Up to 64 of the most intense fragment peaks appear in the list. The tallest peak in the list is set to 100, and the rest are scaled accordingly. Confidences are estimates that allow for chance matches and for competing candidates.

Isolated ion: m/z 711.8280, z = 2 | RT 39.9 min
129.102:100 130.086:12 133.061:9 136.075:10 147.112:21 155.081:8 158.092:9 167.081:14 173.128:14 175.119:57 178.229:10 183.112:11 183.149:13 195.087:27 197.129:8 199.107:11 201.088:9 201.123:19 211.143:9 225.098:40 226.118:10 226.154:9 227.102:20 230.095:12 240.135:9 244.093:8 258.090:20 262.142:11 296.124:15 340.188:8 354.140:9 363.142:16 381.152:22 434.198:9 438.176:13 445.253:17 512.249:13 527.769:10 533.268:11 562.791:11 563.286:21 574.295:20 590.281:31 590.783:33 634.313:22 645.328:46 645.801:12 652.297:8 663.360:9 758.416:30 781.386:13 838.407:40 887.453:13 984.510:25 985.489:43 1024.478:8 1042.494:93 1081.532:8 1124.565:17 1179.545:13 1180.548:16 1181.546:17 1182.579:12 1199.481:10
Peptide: DQHGFGFTVSGDR
Match confidence: 0.99
Modified residues: none
Molecular formula: C61H87N19O21
Theoretical neutral mass: 1421.6324 Da
Backbone bonds with an ion: 9 of 12
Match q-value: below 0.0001
Source protein: Rho guanine nucleotide exchange factor 11 (Arhgef11, Q68FM7)
Protein positions: 53-65
Protein's organism: Mus musculus
Stretches of unproven order: D1-Q2, S10-D12
Assignments:
158.092	y1-NH3
175.119	y1
244.093	b2
363.142	b3-H2O
381.152	b3
434.198	y4
438.176	b4
533.268	y5
590.281	y11++
590.783	y11++ M+1
634.313	y6
645.801	y12-NH3++
781.386	y7
838.407	y8
1024.478	y10-H2O
1042.494	y10
1179.545	y11
1180.548	y11 M+1
1181.546	y11 M+2

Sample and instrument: The material is from Mus musculus. Recorded for this sample: strain: C57; material: sensorimotor cortex homogenate; treatment: alpha-synuclein preformed fibrils; time: 3 months post-injection; extract: phosphopeptide enrichment (PolyMAC). The protease here was trypsin. The measurements used Orbitrap Fusion Lumos as the mass spectrometer and HCD for fragmentation.